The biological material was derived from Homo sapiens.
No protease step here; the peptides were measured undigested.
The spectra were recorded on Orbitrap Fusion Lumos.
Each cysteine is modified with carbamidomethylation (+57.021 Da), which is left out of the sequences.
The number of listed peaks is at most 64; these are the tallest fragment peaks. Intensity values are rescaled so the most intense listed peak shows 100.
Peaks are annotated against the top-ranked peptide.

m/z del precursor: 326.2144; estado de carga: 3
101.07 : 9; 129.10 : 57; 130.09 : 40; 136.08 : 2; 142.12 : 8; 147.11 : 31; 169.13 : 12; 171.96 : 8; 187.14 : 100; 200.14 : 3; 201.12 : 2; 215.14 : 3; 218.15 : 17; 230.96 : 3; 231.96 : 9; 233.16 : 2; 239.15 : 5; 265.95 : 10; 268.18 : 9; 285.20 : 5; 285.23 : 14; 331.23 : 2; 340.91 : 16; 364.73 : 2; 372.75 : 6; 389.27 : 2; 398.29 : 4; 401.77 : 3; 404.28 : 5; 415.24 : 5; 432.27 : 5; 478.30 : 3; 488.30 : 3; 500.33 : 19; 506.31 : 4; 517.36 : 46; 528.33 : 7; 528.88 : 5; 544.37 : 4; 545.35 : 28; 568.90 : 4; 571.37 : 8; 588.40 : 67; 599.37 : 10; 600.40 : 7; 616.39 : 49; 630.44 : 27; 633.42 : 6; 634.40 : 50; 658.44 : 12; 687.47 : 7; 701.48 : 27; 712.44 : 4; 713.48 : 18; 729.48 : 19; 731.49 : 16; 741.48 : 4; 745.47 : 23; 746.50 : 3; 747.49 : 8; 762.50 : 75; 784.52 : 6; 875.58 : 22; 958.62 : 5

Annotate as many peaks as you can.
- y1-H2O, 129.10
- y1-NH3, 130.09
- y1, 147.11
- a2, 187.14
- y2-H2O, 200.14
- y2-NH3, 201.12
- b2, 215.14
- y2, 218.15
- y3, 331.23
- IKR internal, 398.29
- KRF internal, 432.27
- y4, 478.30
- RFLA internal, 488.30
- IKRF internal, 545.35
- y5, 634.40
- b6-H2O, 741.48
- y6-NH3, 745.47
- y6, 762.50
- y7, 875.58

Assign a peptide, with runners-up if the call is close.
1. TIKRFLAK, probability 99%

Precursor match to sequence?
Theoretical m/z = 326.2149, thus error = -1.6 ppm.

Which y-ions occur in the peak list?
y1, y2, y3, y4, y5, y6 and y7.

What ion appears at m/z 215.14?
The peak at m/z 215.14 comes from b2, that is, the first 2 residues (TI), charge 1+.